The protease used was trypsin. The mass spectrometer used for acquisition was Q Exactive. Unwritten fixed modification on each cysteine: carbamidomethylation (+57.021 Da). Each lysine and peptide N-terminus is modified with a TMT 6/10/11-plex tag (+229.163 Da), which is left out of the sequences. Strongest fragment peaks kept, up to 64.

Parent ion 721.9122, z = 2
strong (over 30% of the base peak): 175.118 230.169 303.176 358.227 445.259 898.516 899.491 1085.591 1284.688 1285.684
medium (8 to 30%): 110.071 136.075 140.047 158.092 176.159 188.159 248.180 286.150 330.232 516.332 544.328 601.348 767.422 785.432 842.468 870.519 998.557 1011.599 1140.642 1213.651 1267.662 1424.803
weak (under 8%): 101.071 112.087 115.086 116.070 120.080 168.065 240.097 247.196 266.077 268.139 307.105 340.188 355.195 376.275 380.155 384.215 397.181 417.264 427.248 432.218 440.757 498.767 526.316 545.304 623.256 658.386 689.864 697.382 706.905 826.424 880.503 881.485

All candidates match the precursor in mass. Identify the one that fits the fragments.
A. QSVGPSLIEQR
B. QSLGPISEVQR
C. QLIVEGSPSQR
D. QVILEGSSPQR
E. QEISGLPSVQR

Answer: A
Matches among the b and y ions: 17 for A, 7 for B, 5 for C, 5 for D and 5 for E.

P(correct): 99%
Fragment ions: {"175.12": "y1", "303.18": "y2", "432.22": "y3", "545.30": "y4", "658.39": "y5", "842.47": "y7", "899.49": "y8", "998.56": "y9", "1085.59": "y10", "358.23": "b1", "445.26": "b2", "544.33": "b3", "601.35": "b4", "785.43": "b6", "898.52": "b7", "1011.60": "b8", "1140.64": "b9", "158.09": "y1-NH3", "286.15": "y2-NH3", "427.25": "b2-H2O", "526.32": "b3-H2O", "767.42": "b6-H2O", "880.50": "b7-H2O", "881.49": "b7-NH3", "330.23": "a1", "417.26": "a2", "516.33": "a3", "870.52": "a7", "355.20": "int GPSL", "101.07": "Imm-Q", "112.09": "Imm-R-NH3", "230.17": "intact tag"}